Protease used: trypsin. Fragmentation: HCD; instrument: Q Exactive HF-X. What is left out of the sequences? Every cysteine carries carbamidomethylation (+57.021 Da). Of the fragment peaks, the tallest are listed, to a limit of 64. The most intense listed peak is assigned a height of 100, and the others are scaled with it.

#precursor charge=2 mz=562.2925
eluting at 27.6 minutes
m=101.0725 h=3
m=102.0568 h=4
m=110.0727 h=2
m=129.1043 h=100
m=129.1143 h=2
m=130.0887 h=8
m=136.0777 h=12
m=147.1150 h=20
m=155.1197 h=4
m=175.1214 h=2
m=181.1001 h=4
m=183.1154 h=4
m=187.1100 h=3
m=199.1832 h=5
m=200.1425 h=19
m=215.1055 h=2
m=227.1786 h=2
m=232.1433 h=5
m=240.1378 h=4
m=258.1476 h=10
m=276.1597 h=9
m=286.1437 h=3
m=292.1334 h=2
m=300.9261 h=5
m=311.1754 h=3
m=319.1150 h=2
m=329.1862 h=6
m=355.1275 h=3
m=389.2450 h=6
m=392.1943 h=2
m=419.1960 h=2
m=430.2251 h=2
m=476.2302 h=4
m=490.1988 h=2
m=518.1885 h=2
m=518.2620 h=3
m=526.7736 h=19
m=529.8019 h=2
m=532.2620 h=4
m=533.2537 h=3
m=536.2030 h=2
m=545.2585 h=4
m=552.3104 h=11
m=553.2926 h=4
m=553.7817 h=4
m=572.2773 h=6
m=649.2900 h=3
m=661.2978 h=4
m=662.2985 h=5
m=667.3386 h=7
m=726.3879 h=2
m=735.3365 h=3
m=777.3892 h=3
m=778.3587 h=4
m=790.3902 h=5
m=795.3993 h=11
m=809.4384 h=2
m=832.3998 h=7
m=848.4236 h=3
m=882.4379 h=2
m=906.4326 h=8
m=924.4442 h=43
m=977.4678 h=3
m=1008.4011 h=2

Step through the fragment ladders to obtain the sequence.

The neutral mass of the precursor (m/z 562.2925, 2+) is 1122.570 Da.

Take water plus a proton (19.018) as the start and read the y series from the C-terminus:
y1 147.1150: +128.0972 = K
y2 276.1597: +129.0447 = E
y3 389.2450: +113.0853 = L/I
y4 552.3104: +163.0654 = Y
y5 667.3386: +115.0282 = D
y6 795.3993: +128.0607 = Q
y7 924.4442: +129.0449 = E
Step from the final y ion to the whole peptide (MH+): 199.13 = a gap that could be A + K

b series, N-terminal residue first, counted from a proton (1.007):
b2 200.1425: +199.1352 = a gap that could be A + K
b3 329.1862: +129.0437 = E
b5 572.2773: +243.0911 = a gap that could be D + Q, or E + N, or G + W
b6 735.3365: +163.0592 = Y
b7 848.4236: +113.0871 = L/I
b8 977.4678: +129.0442 = E
The gap from the last b ion to the whole peptide (MH+, less water) is 128.10, which corresponds to K

So far the sequence reads {199.1352}EQDYLEK, with masses in place of the unread parts. Leu and Ile weigh the same, so both are written L.

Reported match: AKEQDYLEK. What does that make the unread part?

199.1352 = AK (calculated 199.132)
Peptide mass: 1122.556 Da (calculated).

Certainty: confident, 99%
Annotated peaks: y1 147.1150, y2 276.1597, y3 389.2450, y4 552.3104, y5 667.3386, y6 795.3993, y7 924.4442, y8 2+ 526.7736, b2 200.1425, b3 329.1862, b5 572.2773, b6 735.3365, b7 848.4236, b8 977.4678, y1-H2O 129.1043, y1-NH3 130.0887, y2-H2O 258.1476, y6-H2O 777.3892, y7-H2O 906.4326, y8-NH3 2+ 518.2620, b2-NH3 183.1154, b3-H2O 311.1754, parent-H2O 2+ 553.2926, parent-NH3 2+ 553.7817, int EQDY 536.2030, imm Q 101.0725, imm E 102.0568, imm Y 136.0777